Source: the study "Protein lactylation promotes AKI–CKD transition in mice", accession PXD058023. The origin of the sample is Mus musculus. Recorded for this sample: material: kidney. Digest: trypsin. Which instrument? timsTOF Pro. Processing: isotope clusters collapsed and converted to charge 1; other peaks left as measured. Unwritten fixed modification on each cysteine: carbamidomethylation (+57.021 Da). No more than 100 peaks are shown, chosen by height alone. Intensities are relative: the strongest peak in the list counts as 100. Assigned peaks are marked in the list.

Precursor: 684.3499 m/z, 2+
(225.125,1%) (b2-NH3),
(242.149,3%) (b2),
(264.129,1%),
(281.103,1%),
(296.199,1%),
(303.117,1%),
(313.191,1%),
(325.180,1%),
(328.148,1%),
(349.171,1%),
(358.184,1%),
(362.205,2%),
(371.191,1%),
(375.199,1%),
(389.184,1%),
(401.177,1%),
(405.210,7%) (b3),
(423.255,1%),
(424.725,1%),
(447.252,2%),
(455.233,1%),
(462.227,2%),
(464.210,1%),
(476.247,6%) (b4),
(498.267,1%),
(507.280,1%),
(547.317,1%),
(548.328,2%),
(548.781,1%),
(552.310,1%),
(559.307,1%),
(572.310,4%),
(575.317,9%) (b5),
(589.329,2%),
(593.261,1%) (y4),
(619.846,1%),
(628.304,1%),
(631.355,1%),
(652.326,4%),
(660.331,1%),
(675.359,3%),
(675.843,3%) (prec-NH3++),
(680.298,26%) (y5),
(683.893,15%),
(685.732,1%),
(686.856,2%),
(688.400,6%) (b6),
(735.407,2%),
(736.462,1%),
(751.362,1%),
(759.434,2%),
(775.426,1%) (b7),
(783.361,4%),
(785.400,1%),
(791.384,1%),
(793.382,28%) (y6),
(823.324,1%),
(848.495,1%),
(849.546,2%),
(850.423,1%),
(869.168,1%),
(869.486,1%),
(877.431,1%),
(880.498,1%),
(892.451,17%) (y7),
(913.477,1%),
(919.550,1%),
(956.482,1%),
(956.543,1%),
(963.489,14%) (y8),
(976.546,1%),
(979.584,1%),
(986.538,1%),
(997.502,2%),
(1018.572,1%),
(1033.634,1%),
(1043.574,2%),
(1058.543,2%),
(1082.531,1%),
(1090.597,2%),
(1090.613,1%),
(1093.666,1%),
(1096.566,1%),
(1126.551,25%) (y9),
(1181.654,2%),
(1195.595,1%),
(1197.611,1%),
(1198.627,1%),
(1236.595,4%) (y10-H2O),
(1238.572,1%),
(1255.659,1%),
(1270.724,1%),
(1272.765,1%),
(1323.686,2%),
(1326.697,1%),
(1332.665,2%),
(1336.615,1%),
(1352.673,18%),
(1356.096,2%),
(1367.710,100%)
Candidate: LQYAVISEAW(diox)R
How sure: fairly high, 85%
Runners-up: other (very low, 15%)
Mods: dioxidation on W10
Precursor error: -2.1 ppm
Bonds covered: 6 of 10
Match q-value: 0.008
Protein: Lambda-crystallin homolog (Cryl1, Q99KP3)
Position in protein: 198-208
Organism: Mus musculus
Observed mass: 1366.685 Da
Residues whose order the peaks leave open: L1-Q2, E8-R11